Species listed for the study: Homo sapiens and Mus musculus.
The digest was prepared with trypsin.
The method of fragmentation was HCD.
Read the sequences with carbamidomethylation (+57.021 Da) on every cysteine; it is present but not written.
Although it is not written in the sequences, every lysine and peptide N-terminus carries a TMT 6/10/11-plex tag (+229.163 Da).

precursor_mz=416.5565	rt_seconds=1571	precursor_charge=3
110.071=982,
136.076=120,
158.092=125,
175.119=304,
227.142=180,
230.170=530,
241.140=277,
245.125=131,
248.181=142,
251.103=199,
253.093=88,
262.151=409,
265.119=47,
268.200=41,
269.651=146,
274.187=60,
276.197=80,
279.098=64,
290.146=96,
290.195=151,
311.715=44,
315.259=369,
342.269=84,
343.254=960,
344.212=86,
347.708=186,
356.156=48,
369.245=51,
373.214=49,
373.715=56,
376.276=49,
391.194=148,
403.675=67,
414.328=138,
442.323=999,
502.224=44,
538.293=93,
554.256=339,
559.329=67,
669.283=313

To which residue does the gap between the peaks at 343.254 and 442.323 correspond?
The two peaks differ by 99.069; this matches valine (V), residue mass 99.068.

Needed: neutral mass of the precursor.
1246.648 Da, i.e. (m/z − 1.00728) × 3.

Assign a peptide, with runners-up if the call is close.
IVHDYESR
Posterior probability: 0.99

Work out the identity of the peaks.
442.323 = b2, 110.071 = Imm-H, 343.254 = b1, 230.170 = intact tag, 262.151 = y2, 315.259 = a1, 554.256 = y4, 669.283 = y5, 175.119 = y1, 251.103 = int DY-CO, 347.708 = b4++, 290.195 = b3++, 391.194 = y3, 414.328 = a2, 245.125 = y2-NH3, 158.092 = y1-NH3, 136.076 = Imm-Y, 253.093 = int HD, 403.675 = y6++, 279.098 = int DY

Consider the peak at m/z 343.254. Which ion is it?
m/z 343.254, ion b1, the first residue (I), charge 1+.